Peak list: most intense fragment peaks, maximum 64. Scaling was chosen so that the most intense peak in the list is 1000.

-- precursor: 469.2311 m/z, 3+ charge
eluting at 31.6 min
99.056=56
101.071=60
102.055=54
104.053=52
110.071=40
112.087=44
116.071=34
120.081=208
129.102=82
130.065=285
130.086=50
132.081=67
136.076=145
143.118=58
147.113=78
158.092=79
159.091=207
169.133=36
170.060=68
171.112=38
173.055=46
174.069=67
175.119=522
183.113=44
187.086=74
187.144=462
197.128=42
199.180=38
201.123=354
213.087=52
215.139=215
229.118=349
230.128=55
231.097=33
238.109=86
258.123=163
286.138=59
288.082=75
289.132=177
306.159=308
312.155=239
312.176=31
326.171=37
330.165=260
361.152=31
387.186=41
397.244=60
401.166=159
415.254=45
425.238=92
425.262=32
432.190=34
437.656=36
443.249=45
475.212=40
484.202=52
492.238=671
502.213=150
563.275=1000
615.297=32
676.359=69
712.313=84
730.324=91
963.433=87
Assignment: VETIGDDIAWMR
Match confidence: very high, 99%
Mods: none
Chemical formula: C61H96N16O20S
Calculated monoisotopic mass: 1404.6708 Da
Mass error: +0.5 ppm
Protein: Phosphoenolpyruvate carboxykinase [GTP] (pckG, A3DJE3)
Order not fixed by the main ion series: V1-E2, G5-D6
Matched peaks:
mz,ion
102.055,imm. E
104.053,imm. M
112.087,imm. R-17
143.118,IG-28 internal
158.092,y1-17
159.091,imm. W
171.112,IG internal
173.055,GD internal
175.119,y1
187.144,TI-28 internal
197.128,TI-18 internal
201.123,a2
213.087,ET-18 internal
215.139,TI internal
229.118,b2
230.128,AW-28 internal
231.097,ET internal
238.109,y3-17(2+)
258.123,AW internal
286.138,IGD internal
288.082,GDD internal
289.132,y2-17
306.159,y2
312.155,b3-18
330.165,b3
387.186,y6-18(2+)
401.166,IGDD internal
415.254,a4
425.238,b4-18
443.249,b4
475.212,y3-17
492.238,y3
563.275,y4
615.297,b6
676.359,y5
712.313,b7-18
730.324,b7
963.433,y8

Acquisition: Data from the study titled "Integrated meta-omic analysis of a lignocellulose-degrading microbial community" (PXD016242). Sample details: organism: SEM1b microbial consortium (Ruminiclostridium thermocellum, Coprothermobacter proteolyticus, Methanothermobacter thermautotrophicus and others); material: cells from culture; medium: spruce cellulose medium; time: 18 h. Peptides were generated by digestion with trypsin. Which instrument and fragmentation? Q Exactive and HCD.